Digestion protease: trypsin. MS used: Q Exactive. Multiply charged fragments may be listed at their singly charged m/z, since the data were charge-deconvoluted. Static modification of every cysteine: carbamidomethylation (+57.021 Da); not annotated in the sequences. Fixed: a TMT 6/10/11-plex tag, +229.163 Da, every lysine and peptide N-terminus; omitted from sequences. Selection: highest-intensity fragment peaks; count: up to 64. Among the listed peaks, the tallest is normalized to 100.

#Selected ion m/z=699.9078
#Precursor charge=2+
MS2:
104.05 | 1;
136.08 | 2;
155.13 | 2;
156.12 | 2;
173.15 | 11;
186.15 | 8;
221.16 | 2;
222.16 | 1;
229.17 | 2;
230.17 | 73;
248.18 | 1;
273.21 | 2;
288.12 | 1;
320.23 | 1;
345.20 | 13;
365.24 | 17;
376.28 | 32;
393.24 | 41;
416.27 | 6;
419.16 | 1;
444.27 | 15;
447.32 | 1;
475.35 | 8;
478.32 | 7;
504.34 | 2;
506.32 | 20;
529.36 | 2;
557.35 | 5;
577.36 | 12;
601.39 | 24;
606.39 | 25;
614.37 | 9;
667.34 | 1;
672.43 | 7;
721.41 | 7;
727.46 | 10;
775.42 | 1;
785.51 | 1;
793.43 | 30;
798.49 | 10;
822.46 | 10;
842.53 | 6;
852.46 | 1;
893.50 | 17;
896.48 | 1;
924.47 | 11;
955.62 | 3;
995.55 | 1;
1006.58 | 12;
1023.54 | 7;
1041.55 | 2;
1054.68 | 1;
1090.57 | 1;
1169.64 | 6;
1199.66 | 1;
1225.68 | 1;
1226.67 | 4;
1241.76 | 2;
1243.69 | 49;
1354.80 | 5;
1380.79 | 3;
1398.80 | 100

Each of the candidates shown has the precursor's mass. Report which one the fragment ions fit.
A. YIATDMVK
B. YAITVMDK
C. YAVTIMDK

The answer is YIATDMVK, option A. Matching b and y ions: 13 for A, 7 for B and 4 for C.

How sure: 0.99
Identified fragments:
- 376.28: y1
- 475.35: y2
- 606.39: y3
- 721.41: y4
- 822.46: y5
- 893.50: y6
- 1006.58: y7
- 393.24: b1
- 506.32: b2
- 577.36: b3
- 793.43: b5
- 924.47: b6
- 1023.54: b7
- 775.42: b5-H2O
- 365.24: a1
- 478.32: a2
- 896.48: a6
- 995.55: a7
- 1398.80: p
- 288.12: int(ATD)
- 419.16: int(ATDM)
- 104.05: imm M
- 136.08: imm Y
- 230.17: cleaved tag